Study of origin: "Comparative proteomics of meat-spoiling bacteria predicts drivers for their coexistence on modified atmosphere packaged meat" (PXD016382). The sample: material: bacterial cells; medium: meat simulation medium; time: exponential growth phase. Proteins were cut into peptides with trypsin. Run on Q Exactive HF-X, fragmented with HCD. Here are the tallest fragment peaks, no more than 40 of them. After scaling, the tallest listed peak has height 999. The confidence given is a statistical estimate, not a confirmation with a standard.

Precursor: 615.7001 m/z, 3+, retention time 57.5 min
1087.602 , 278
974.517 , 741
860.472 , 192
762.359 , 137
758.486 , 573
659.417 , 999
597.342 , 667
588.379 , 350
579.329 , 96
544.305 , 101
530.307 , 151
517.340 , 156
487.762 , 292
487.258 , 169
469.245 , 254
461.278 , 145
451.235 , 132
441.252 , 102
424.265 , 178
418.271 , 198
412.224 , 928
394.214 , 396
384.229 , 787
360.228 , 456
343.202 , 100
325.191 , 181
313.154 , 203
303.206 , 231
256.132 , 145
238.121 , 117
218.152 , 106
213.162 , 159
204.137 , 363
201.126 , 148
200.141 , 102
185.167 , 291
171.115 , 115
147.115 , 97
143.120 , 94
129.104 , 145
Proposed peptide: LVGPHNLENIVAAVTVAK, 99%
Modified residues: none | Formula: C83H141N23O24 | Calculated mass: 1844.0520 Da | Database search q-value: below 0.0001 | Precursor neutral mass: 1844.078 Da
Peak identities: {"129.104": "y1-H2O", "143.120": "int(VA-CO)", "147.115": "y1", "171.115": "int(VA)", "185.167": "a2", "200.141": "y2-H2O", "201.126": "y2-NH3", "213.162": "b2", "218.152": "y2", "343.202": "int(AAVT)", "418.271": "y4", "487.762": "b9++", "517.340": "y5", "544.305": "b10++", "588.379": "y6", "659.417": "y7", "758.486": "y8", "860.472": "b8", "974.517": "b9", "1087.602": "b10"}